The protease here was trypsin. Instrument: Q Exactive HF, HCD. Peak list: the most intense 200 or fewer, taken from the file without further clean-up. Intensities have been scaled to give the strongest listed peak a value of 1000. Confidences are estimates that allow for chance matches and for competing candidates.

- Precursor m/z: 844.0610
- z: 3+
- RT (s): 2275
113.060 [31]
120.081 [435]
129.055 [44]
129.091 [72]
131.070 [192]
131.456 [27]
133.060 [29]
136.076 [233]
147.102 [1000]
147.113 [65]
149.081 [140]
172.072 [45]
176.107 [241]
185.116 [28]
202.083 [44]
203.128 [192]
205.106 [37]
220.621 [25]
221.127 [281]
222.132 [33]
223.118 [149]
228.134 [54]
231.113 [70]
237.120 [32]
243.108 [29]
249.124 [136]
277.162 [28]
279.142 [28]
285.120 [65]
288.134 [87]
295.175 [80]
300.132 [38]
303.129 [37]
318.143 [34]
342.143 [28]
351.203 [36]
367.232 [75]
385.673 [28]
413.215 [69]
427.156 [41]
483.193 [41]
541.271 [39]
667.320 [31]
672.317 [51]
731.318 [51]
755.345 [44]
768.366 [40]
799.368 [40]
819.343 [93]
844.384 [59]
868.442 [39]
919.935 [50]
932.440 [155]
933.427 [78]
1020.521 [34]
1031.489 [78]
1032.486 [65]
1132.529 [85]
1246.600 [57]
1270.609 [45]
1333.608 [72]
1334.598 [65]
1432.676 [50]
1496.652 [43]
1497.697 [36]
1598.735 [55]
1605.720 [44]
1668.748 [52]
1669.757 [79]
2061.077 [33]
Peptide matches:
#1 FTGSGGANGIATYSNTVIM[Oxidation]MQHEK: strong
#2 FTGSGGANGIATYSNTVIMM[Oxidation]QHEK: very weak
Localization is not certain.
Modifications: oxidation on M19
Chemical formula: C107H168N30O37S2
Theoretical neutral mass: 2529.1628 Da
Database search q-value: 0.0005
Peaks accounted for, taking the likeliest candidate: 120.08 F immonium, 221.13 a2, 136.08 Y immonium, 932.44 y7, 249.12 b2, 819.34 y6, 288.13 b3-18, 1132.53 y9, 1669.76 y14 iso1, 933.43 b11, 1031.49 y8, 1333.61 y11, 231.11 b2-18, 413.22 y3, 285.12 int. SNT-18, 147.11 y1, 1032.49 y8 iso1, 1246.60 y10, 1598.74 b17, 1668.75 y14, 731.32 b9-18, 672.32 y5, 1432.68 y12-64, 919.94 y16^2, 172.07 int. NG, 202.08 int. SN, 755.35 y6-64, 1496.65 y12, 799.37 y13^2, 541.27 y4, 303.13 int. SNT, 222.13 a2 iso1, 667.32 y11^2, 243.11 int. GAN